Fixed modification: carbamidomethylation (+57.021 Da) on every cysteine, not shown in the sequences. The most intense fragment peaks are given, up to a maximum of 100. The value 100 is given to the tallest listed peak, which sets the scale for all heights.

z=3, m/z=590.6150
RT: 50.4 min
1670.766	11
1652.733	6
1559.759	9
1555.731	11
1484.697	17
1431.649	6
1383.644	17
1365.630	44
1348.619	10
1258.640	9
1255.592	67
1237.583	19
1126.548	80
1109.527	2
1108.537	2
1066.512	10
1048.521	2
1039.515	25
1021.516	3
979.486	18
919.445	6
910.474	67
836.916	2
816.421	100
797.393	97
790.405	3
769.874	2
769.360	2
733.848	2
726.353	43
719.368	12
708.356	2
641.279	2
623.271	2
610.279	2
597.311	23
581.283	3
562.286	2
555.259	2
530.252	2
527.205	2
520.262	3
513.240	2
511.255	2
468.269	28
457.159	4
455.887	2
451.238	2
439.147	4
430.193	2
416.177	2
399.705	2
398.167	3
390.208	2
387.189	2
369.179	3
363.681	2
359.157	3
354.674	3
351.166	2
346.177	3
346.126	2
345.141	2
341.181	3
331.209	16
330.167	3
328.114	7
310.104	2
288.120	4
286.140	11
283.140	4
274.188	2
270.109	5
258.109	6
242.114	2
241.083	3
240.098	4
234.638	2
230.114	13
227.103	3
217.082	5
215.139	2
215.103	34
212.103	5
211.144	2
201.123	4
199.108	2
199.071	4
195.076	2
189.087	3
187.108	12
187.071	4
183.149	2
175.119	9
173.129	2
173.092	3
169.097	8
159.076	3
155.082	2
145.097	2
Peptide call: VDATQESELAEEHGVR (prob. 99%)
Modifications: none; Monoisotopic mass: 1768.8228 Da; Backbone bonds with an ion: 15 of 15; Residues the ladder does not order: none
Fragment ions:
mz,ion
145.097,int(AT-CO)
155.082,int(AT-H2O)
159.076,int(DA-CO)
173.092,int(AT)
175.119,y_1
187.071,int(DA)
187.108,a_2
189.087,int(ES-CO)
199.071,int(ES-H2O)
212.103,int(TQ-H2O)
215.103,b_2
217.082,int(ES)
230.114,int(TQ)
234.638,y_4 2+
240.098,int(QE-H2O)
258.109,int(QE)
270.109,int(DAT-H2O)
274.188,y_2
286.140,b_3
288.120,int(DAT)
328.114,int(ESE-H2O)
330.167,int(SEL)
331.209,y_3
345.141,int(QES)
346.126,int(ESE)
354.674,y_6-H2O 2+
359.157,int(TQE)
363.681,y_6 2+
369.179,b_4-H2O
387.189,b_4
416.177,int(DATQ)
430.193,int(ATQE)
451.238,y_4-NH3
468.269,y_4
511.255,y_9-H2O 2+
520.262,y_9 2+
555.259,y_10-NH3 2+
597.311,y_5
726.353,y_6
733.848,y_13-H2O 2+
769.360,y_14-H2O 2+
797.393,y_7
910.474,y_8
1021.516,y_9-H2O
1039.515,y_9
1108.537,y_10-H2O
1109.527,y_10-NH3
1126.548,y_10
1237.583,y_11-H2O
1255.592,y_11
1365.630,y_12-H2O
1383.644,y_12
1484.697,y_13
1555.731,y_14
1670.766,y_15
Another precursor seems to contribute: LSYPETVSQR, charge 2, m/z 590.30; its peaks: b_2 201.123, y_3 390.208, y_6 719.368, y_7 816.421, y_8 979.486, y_9 1066.512

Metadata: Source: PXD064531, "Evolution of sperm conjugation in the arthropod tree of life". The proteins underwent trypsin digestion. Instrument | Orbitrap Fusion Lumos.